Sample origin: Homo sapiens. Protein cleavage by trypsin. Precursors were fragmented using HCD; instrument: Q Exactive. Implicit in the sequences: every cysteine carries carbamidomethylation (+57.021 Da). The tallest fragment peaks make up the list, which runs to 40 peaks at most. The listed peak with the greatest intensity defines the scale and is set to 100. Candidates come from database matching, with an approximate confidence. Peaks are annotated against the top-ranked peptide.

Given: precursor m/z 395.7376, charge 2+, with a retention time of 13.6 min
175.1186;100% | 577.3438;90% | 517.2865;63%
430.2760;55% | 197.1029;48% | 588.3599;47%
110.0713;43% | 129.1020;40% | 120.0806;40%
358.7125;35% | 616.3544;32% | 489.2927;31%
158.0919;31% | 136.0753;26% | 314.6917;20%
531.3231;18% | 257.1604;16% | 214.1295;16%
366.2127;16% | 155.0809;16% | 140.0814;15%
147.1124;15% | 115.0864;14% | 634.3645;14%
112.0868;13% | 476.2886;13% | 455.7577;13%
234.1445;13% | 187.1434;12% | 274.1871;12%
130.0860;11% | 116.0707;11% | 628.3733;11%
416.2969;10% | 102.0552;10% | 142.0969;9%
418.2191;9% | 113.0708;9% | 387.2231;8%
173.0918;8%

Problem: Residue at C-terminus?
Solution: Arginine, symbol R.

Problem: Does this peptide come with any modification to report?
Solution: Modifications to report: none.

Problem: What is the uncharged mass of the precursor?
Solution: 789.461 Da [(m/z − 1.00728) × 2].

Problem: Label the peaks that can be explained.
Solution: 175.1186 = y1 +R; 274.1871 = y2 +V; 430.2760 = y4 +GV; 577.3438 = y5 +F; 214.1295 = b2 +GR; 418.2191 = b4 +FG; 517.2865 = b5 +V; 616.3544 = b6 +V; 158.0919 = y1-NH3; 257.1604 = y2-NH3; 358.7125 = y6-NH3++; 197.1029 = b2-NH3; 489.2927 = a5; 588.3599 = a6; 387.2231 = precursor-NH3++; 112.0868 = R-NH3 immonium; 120.0806 = F immonium

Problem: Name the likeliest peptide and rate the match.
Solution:
1. GRFGVVR, 0.99

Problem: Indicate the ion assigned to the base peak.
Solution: It is y1 at m/z 175.1186: the last residue (R), charge 1+.

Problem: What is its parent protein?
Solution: Striated muscle preferentially expressed protein kinase (SPEG, Q15772), residues 2975 to 2981.

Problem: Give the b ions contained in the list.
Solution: b2, b4, b5 and b6.